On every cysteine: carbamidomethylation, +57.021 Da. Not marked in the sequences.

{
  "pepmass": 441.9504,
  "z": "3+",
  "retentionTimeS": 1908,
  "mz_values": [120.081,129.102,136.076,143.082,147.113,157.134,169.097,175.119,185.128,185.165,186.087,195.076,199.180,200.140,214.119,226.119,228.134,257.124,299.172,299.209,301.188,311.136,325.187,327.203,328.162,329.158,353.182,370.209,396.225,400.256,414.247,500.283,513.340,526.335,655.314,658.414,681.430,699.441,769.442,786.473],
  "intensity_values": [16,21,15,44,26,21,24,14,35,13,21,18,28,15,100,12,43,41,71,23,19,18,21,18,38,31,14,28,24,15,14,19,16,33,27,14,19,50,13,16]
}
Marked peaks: 147.113 -> y1 +K, 301.188 -> y3 +GP, 400.256 -> y4 +V, 513.340 -> y5 +I, 699.441 -> y7 +SV, 526.335 -> b5, 129.102 -> y1-H2O, 681.430 -> y7-H2O
Peptide call: KVINAVSVIVGPK 0.99
Modifications: none | Molecular formula: C61H110N16O16 | Calculated mass: 1322.8286 Da | Precursor error: +0.6 ppm | Intensity explained: 19% | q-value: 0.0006 | Residues the ladder does not order: K1-A5, S7-V8, G11-P12

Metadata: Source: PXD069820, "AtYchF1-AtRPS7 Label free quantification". Sample from Arabidopsis thaliana. The proteins were cleaved with trypsin. Peptides were fragmented with HCD and the spectra were recorded on Orbitrap Fusion Lumos.